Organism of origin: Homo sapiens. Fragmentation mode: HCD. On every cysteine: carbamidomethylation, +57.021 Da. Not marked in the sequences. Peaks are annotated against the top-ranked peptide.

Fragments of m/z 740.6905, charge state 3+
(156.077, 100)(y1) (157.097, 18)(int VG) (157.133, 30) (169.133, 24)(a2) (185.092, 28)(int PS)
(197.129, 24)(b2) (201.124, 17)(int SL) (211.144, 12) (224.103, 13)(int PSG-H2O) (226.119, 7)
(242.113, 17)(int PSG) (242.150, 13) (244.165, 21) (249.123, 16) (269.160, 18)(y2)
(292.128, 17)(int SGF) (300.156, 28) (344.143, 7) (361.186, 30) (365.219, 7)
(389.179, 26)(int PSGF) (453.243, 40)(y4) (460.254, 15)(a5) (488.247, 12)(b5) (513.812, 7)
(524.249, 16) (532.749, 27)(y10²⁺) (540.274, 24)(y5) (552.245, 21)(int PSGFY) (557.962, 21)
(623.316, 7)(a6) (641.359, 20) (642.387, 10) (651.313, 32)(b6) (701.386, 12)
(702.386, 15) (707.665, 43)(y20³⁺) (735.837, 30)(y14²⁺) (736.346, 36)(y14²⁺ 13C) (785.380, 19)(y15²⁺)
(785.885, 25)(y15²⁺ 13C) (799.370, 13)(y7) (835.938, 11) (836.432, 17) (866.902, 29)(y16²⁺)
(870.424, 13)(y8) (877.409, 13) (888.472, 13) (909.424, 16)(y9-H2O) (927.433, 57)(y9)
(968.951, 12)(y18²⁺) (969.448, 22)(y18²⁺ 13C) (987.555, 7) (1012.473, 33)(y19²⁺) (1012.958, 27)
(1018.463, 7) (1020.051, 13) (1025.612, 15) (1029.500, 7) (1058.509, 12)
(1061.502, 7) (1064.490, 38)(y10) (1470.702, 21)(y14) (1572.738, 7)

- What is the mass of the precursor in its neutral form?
  (m/z − 1.00728) × 3 = 2219.050 Da.

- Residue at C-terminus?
  Histidine [H].

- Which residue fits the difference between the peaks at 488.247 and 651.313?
  A difference of 163.066 is observed; it matches tyrosine (Y), residue mass 163.063.

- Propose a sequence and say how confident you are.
  VPSGFYVGSYVHGAMQSPSLH
Certainty: very high